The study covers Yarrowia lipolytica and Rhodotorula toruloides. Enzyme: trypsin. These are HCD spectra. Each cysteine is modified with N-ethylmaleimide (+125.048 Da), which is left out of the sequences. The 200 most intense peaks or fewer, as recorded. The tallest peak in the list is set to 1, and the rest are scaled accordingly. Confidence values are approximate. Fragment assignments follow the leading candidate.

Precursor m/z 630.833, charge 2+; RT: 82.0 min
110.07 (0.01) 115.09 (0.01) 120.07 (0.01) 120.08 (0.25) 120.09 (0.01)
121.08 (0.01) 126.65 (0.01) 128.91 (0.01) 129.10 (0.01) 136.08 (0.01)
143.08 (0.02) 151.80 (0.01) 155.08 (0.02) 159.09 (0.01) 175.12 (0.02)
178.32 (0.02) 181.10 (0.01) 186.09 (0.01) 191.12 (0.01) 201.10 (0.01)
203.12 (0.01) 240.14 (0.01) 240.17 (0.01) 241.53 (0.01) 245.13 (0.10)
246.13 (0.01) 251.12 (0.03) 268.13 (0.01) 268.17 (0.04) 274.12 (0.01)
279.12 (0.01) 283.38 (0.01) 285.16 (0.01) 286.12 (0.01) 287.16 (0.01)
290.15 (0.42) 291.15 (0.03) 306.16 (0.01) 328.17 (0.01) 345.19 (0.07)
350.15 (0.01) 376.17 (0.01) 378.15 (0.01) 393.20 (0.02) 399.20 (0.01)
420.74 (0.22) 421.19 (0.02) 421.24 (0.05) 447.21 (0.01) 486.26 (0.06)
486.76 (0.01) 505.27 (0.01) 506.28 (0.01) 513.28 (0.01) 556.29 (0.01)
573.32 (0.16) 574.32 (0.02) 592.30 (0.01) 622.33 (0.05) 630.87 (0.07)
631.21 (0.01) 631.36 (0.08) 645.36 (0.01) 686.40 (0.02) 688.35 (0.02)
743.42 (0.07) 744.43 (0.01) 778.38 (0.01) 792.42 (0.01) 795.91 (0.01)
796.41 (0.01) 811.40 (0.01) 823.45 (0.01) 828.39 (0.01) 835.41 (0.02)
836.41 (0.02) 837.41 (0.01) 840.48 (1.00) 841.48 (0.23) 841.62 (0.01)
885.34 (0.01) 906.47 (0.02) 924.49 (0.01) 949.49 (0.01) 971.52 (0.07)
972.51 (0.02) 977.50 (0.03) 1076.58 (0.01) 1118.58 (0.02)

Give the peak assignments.
y1 +R = 175.12; y2 +M = 306.16; y5 +PGL = 573.32; y6 +L = 686.40; y7 +G = 743.42; y8 +P = 840.48; y8^2 = 420.74; y9 +M = 971.52; y9^2 = 486.26; y10 +F = 1118.58; b2 +AA = 143.08; b3 +F = 290.15; b4 +M = 421.19; b7 +PGL = 688.35; y5-NH3 = 556.29; y8-NH3 = 823.45; a2 = 115.09; a4 = 393.20; p-NH3^2 = 622.33; internal PG = 155.08; internal FM-CO = 251.12; internal PGL = 268.17; internal FM = 279.12; internal MPG = 286.12; internal AFM = 350.15; internal FMP = 376.17; internal MPGL = 399.20; internal AFMP = 447.21; immonium F = 120.08; immonium F isotope = 121.08; b3 isotope = 291.15; y8^2 isotope = 421.24; y9^2 isotope = 486.76; y5 isotope = 574.32; y7 isotope = 744.43; y8 isotope = 841.48; y9 isotope = 972.51

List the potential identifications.
AAFMPGLPGLMR
Reliability: very strong

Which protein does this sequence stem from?
Phosphatidylserine decarboxylase (Rt10032_c21g6497, A0A511KQ36, Rhodotorula toruloides), residues 1187 to 1198; it is shared, with other genes numbering 2.

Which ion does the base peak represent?
That's y8 at m/z 840.48, in other words the last 8 residues (PGLPGLMR), charge 1+.